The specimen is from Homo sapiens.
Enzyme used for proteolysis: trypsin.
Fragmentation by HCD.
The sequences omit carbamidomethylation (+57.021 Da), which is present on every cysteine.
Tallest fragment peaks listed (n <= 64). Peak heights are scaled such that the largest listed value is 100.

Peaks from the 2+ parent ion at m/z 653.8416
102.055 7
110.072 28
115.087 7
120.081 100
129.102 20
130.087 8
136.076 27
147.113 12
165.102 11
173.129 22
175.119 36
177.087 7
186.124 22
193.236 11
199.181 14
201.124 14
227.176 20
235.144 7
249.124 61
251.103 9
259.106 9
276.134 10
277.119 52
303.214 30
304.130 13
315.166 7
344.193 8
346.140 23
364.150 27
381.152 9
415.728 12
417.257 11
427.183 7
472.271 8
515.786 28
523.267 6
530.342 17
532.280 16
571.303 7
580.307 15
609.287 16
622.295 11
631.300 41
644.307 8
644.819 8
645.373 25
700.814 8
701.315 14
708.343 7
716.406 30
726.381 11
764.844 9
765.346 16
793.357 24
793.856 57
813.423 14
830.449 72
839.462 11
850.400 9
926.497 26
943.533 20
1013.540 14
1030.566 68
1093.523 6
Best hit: FQ(+0.98)SLNADINKR
Probability correct: 99%
Modified residues: deamidation on Q2 | Mass error: +0.7 ppm | Intensity explained: 57% | Source protein: Leukocyte elastase inhibitor (SERPINB1, P30740) | Observed mass: 1305.669 Da | Order not fixed by the main ion series: none
Fragment assignments:
102.055 7 unassigned
110.072 28 unassigned
115.087 7 unassigned
120.081 100 immonium F
129.102 20 unassigned
130.087 8 unassigned
136.076 27 unassigned
147.113 12 unassigned
165.102 11 unassigned
173.129 22 int. SL-CO
175.119 36 y1+
177.087 7 unassigned
186.124 22 unassigned
193.236 11 unassigned
199.181 14 unassigned
201.124 14 int. SL
227.176 20 unassigned
235.144 7 unassigned
249.124 61 a2+
251.103 9 unassigned
259.106 9 b2-H2O+
276.134 10 unassigned
277.119 52 b2+
303.214 30 y2+
304.130 13 unassigned
315.166 7 int. SLN
344.193 8 unassigned
346.140 23 b3-H2O+
364.150 27 b3+
381.152 9 unassigned
415.728 12 y7++
417.257 11 y3+
427.183 7 unassigned
472.271 8 y8++
515.786 28 y9++
523.267 6 unassigned
530.342 17 y4+
532.280 16 unassigned
571.303 7 y10-H2O++
580.307 15 y10++
609.287 16 unassigned
622.295 11 unassigned
631.300 41 unassigned
644.307 8 b6-H2O+
644.819 8 unassigned
645.373 25 y5+
700.814 8 unassigned
701.315 14 unassigned
708.343 7 unassigned
716.406 30 y6+
726.381 11 unassigned
764.844 9 unassigned
765.346 16 unassigned
793.357 24 unassigned
793.856 57 unassigned
813.423 14 y7-NH3+
830.449 72 y7+
839.462 11 unassigned
850.400 9 unassigned
926.497 26 unassigned
943.533 20 y8+
1013.540 14 y9-NH3+
1030.566 68 y9+
1093.523 6 unassigned